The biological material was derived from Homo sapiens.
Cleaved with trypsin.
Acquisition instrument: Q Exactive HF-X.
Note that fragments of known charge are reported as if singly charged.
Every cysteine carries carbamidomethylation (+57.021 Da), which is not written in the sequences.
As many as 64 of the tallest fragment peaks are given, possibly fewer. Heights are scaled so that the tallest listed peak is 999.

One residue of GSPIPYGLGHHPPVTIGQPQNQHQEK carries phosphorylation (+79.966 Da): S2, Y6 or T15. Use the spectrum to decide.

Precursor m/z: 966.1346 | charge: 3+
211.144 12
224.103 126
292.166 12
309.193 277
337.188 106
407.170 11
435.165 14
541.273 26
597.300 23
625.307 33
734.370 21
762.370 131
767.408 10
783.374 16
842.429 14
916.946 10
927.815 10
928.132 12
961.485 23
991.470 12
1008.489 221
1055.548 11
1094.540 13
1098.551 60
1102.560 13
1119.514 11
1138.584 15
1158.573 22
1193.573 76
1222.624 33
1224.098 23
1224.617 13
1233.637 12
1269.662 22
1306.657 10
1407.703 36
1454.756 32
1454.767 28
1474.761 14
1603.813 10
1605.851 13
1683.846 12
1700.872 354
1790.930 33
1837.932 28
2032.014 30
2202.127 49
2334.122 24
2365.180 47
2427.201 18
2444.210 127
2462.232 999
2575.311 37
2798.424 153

Agreement with y21+ at 2365.180, y22+ at 2462.232 and y23+ at 2575.311 is found for S2 but not for Y6. When tested against y15+ at 1700.872, y20+ at 2202.127 and y22+ at 2462.232, the placement at S2 holds and the placement at T15 does not. Modification site S2, peptide GS[Phospho]PIPYGLGHHPPVTIGQPQNQHQEK.

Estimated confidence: 0.99
Annotated peaks: 211.144 = internal PI, 224.103 = b3-H3PO4+, 337.188 = b4-H3PO4+, 407.170 = a4+, 435.165 = b4+, 541.273 = y4+, 597.300 = b6-H3PO4+, 625.307 = internal PYGLGH, 767.408 = b8-H3PO4+, 783.374 = y6+, 842.429 = y15-NH3++, 961.485 = b10-H3PO4+, 1008.489 = y8+, 1098.551 = b11-H3PO4+, 1119.514 = y9-NH3+, 1193.573 = y10+, 1222.624 = y22-H2O++, 1306.657 = y11+, 1407.703 = y12+, 1603.813 = y14+, 1605.851 = b16-H3PO4+, 1683.846 = y15-NH3+, 1700.872 = y15+, 1790.930 = b18-H3PO4+, 1837.932 = y16+, 2032.014 = y18+, 2202.127 = y20+, 2365.180 = y21+, 2444.210 = y22-H2O+, 2462.232 = y22+, 2575.311 = y23+